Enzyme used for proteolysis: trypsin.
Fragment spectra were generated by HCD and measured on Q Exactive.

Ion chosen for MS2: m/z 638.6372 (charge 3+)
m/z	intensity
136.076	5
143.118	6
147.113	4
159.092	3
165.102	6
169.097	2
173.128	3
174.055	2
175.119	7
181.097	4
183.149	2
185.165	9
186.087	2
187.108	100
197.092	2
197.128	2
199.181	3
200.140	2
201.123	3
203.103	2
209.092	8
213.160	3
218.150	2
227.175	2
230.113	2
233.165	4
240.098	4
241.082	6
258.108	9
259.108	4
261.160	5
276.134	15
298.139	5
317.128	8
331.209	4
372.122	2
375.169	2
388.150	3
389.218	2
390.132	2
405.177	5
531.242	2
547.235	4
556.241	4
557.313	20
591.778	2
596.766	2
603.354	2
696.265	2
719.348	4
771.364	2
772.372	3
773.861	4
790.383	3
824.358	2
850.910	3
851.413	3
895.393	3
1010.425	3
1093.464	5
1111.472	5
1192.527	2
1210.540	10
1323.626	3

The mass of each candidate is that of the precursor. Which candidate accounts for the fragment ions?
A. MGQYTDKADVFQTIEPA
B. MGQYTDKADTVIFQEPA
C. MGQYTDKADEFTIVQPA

B. Per candidate, the matched b and y ions number 6 for A, 10 for B and 6 for C.

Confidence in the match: confident, 99%
Ion assignments: imm. Y (136.076), y2-H2O (169.097), internal-TV-CO (173.128), internal-VI-CO (185.165), internal-GQ (186.087), y2 (187.108), internal-KA (200.140), internal-TV (201.123), internal-VI (213.160), internal-QE-CO (230.113), internal-IF-CO (233.165), internal-QE-H2O (240.098), internal-QE (258.108), internal-IF (261.160), internal-FQ (276.134), y3-H2O (298.139), b3 (317.128), internal-IFQ (389.218), internal-FQE (405.177), b10-H2O++ (547.235), b10++ (556.241), b11-H2O++ (596.766), b6 (696.265), y14-H2O++ (790.383), b7 (824.358), b8 (895.393), b9 (1010.425), b10-H2O (1093.464), b10 (1111.472), b11-H2O (1192.527), b11 (1210.540), b12 (1323.626)